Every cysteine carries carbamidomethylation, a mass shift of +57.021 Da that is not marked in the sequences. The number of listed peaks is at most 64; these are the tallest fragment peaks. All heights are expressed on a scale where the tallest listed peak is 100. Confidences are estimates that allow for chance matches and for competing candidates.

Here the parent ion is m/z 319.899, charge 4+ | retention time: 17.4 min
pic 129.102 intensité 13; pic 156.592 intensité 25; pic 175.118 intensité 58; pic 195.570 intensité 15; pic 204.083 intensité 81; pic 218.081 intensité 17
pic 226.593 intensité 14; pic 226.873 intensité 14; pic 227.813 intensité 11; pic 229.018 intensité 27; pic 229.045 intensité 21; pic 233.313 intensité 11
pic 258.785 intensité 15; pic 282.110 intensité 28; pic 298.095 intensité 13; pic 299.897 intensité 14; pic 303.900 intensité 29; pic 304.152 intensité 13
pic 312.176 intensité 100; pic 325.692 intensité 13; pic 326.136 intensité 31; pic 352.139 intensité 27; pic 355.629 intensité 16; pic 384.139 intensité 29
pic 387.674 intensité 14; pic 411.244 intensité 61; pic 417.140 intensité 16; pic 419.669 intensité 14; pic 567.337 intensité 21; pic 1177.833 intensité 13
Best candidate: HCHQM[+15.9949]GVVHR (very high, 99%)
PTMs: oxidation on M5 | Explained intensity: 55% | Backbone bonds with an ion: 8 of 9 | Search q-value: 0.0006 | Order not shown by the fragments: H1-C2
Fragment matches:
156.592 y(2)++
175.118 y(1)
218.081 b(3)++
282.110 b(4)++
298.095 b(2)
303.900 p-CH4SO++++
304.152 p-CH4SO++++ M+1
312.176 y(2)
355.629 b(5)++
384.139 b(6)++
411.244 y(3)
417.140 b(3)-H2O
567.337 y(5)

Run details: The sample was sourced from Homo sapiens. Experimental condition: material: frontal cortex; clinical group: Alzheimer's disease. Digest: trypsin. Instrument: Orbitrap Eclipse (fragmentation by HCD).